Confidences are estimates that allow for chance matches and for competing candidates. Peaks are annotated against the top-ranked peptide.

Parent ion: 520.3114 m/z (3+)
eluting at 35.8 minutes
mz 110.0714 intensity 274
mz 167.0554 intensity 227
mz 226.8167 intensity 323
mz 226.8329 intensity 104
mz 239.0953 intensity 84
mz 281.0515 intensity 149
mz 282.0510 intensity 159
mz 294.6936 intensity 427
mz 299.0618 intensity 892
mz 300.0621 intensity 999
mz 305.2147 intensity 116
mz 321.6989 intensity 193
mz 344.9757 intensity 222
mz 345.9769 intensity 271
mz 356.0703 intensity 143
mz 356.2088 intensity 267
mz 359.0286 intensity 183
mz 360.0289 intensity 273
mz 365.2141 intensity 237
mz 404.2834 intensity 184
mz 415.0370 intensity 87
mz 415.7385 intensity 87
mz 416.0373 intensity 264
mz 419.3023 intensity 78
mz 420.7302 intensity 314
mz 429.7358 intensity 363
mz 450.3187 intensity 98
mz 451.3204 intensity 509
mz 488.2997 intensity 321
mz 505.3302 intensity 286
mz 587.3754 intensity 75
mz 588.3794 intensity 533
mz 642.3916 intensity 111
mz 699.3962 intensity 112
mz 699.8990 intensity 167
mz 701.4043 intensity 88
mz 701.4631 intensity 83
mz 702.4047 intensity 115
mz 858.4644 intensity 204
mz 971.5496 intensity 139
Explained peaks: {"y_1 +K(tmtpro)": 451.3204, "y_2 +H": 588.3794, "y_2^2": 294.6936, "y_3 +I": 701.4631, "b_1 +(tmtpro)-V": 404.2834, "b_2 +T": 505.3302, "b_3 +H": 642.3916, "b_3^2": 321.6989, "b_4^2 +S": 365.2141, "b_5 +E": 858.4644, "b_5^2": 429.7358, "b_6 +I": 971.5496, "b_4-18^2": 356.2088, "b_5-18^2": 420.7302, "H immonium": 110.0714, "cleaved tag": 305.2147}
Proposed sequence: (tmtpro)-VTHSEIHK(tmtpro) [50%]; alternatively (tmtpro)-VTHSELHK(tmtpro) [50%]
Leucine and isoleucine cannot be told apart here.

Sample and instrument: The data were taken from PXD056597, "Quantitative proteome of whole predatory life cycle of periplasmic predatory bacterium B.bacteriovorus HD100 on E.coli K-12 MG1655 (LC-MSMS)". Material from Bdellovibrio bacteriovorus HD100 was analysed. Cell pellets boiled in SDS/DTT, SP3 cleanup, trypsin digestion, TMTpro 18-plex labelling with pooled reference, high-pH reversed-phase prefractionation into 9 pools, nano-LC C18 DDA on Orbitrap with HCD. Experimental condition: strain: HD100 and K-12 MG1655; material: cell pellet; genotype: wild type; medium: Ca/HEPES buffer. The digest was prepared with trypsin. The mass spectrometer was Orbitrap Fusion Lumos.